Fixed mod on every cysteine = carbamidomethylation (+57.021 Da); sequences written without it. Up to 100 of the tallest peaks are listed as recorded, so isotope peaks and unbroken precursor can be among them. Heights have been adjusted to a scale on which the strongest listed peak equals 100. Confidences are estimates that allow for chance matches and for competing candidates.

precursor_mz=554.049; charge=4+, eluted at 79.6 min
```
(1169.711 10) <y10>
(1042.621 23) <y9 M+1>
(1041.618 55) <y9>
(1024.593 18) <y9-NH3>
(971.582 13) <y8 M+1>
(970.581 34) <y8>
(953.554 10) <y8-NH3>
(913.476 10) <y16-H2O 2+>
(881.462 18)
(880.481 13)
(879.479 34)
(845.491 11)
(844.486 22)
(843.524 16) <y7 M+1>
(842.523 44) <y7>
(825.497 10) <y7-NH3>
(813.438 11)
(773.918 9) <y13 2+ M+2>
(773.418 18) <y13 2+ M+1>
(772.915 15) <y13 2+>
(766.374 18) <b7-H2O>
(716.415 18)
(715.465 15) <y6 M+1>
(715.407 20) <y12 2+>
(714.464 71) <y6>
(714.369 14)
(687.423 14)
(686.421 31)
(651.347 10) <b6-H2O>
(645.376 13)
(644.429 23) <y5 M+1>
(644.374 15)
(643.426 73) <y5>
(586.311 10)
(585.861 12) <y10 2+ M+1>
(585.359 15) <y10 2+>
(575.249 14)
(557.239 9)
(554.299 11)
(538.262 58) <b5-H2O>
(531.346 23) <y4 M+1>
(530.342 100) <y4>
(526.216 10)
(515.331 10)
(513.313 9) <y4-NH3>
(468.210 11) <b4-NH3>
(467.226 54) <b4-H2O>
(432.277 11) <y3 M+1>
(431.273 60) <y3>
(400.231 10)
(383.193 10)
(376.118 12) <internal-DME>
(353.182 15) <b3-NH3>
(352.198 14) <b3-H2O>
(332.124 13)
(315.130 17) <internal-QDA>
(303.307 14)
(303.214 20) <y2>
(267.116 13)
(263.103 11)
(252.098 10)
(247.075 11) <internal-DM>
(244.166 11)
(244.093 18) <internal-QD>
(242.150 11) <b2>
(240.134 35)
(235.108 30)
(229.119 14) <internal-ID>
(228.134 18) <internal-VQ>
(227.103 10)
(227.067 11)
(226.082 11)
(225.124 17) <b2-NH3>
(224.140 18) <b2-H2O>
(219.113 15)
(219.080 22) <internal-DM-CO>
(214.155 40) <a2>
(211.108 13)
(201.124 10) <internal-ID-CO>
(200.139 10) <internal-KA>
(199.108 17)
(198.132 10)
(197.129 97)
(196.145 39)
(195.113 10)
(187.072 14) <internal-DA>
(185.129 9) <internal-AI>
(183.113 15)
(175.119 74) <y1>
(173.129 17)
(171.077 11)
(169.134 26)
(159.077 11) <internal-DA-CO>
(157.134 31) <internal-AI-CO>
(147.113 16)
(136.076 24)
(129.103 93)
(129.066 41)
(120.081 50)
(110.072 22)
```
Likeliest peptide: QIQDAIDMEKAQQALVQKR
Confidence in the match: confident
Theoretical neutral mass: 2212.1634 Da
Intensity explained: 56%
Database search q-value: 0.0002
Protein match: ATP synthase peripheral stalk subunit b, mitochondrial (Atp5pb, Q9CQQ7)
Measured neutral mass: 2212.167 Da
Stretches of unproven order: Q1-I2, Q3-I6, M8-E9

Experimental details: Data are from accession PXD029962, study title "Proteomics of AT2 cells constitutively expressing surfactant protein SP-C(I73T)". Taxon: Mus musculus. Sample details: strain: C57BL/6J; material: isolated lung alveolar type 2 cells; genotype: Sftpc I73T knock-in with Emc3 deletion in AT2 cells (I73T/CreERT;Emc3 flox/flox). Digested with trypsin. Precursors were fragmented using HCD; instrument: Q Exactive HF.